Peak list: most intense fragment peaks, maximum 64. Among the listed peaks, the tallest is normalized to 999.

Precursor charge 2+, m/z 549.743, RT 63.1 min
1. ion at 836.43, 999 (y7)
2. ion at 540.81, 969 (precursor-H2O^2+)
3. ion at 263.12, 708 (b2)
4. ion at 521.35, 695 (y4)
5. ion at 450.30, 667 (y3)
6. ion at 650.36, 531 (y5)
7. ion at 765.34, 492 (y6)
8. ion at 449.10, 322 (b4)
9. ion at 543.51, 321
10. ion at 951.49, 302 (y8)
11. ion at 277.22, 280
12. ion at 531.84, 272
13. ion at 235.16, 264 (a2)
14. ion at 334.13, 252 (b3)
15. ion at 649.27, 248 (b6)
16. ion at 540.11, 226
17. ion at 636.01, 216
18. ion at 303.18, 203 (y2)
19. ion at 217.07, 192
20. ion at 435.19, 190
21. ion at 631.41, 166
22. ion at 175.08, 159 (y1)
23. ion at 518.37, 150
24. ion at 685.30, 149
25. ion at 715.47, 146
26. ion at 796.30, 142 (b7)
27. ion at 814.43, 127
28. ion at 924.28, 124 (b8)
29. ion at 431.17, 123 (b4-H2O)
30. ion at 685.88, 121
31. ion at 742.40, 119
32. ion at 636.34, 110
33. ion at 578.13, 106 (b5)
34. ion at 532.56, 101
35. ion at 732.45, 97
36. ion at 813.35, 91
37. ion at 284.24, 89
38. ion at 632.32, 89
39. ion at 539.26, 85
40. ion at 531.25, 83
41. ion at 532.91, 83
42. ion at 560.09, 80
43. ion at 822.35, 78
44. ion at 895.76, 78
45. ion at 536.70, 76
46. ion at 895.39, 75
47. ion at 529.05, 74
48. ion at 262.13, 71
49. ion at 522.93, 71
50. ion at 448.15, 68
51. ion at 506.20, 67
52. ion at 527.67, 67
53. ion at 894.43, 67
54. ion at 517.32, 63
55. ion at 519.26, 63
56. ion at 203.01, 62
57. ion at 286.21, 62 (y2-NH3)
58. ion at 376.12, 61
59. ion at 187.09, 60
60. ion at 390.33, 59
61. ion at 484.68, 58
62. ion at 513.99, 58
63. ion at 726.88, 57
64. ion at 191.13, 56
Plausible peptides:
* FDADEAFQR, firm, 99%
Molecular formula: C48H67N13O17
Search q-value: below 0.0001
Source protein: arginine--tRNA ligase (AB1Y20_010205, A0AB34K6G7)
Organism: Prymnesium parvum
Observed mass: 1097.471 Da

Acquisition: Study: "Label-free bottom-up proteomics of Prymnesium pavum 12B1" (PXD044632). Sample: Prymnesium parvum. Sample conditions: strain: 12B1; material: lyophilized cell pellet; extract: tryptic peptides (urea/SDS lysate). Digestion of the proteins employed trypsin. For these measurements the instrument was Orbitrap Fusion and fragmentation was done by CID. Fragment tolerance: 0.5 m/z.